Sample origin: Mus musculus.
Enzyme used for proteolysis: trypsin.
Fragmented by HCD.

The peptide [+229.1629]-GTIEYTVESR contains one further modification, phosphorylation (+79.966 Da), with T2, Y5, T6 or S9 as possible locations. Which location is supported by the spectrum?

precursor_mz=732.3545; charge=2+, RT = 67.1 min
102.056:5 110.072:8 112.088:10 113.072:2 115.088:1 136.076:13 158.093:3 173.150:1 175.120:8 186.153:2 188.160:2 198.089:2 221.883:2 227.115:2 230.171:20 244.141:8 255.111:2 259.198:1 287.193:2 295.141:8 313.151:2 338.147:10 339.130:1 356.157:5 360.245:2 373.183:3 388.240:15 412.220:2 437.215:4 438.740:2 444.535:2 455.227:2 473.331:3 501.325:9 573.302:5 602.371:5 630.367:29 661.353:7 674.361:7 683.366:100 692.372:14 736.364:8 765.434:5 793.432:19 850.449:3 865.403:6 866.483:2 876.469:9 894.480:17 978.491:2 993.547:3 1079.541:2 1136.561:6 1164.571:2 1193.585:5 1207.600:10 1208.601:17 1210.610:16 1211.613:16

The signal assigned to b6 at 894.480 and b7 at 993.547 is compatible with S9 and not with T6. Ion evidence (b5 at 793.432, b6 at 894.480 and b7 at 993.547) fits S9, not Y5. Evidence: b4 at 630.367, b5 at 793.432 and b6 at 894.480. Fits S9. Does not fit T2. S9 bears the modification, and the peptide is [+229.1629]-GTIEYTVES[+79.9663]R.

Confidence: 99%
Peak assignments:
683.37: precursor-H3PO4^2
630.37: b4
230.17: tag ion
793.43: b5
894.48: b6
388.24: b2
136.08: imm Y
112.09: imm R-NH3
501.33: b3
876.47: b6-H2O
244.14: y2-H3PO4
736.36: y6-H3PO4
175.12: y1
865.40: y7-H3PO4
602.37: a4
765.43: a5
102.06: imm E
573.30: y5-H3PO4
158.09: y1-NH3
993.55: b7
473.33: a3
373.18: y3-H3PO4
978.49: y8-H3PO4
287.19: b1
360.25: a2
866.48: a6
1079.54: y9-H3PO4
259.20: a1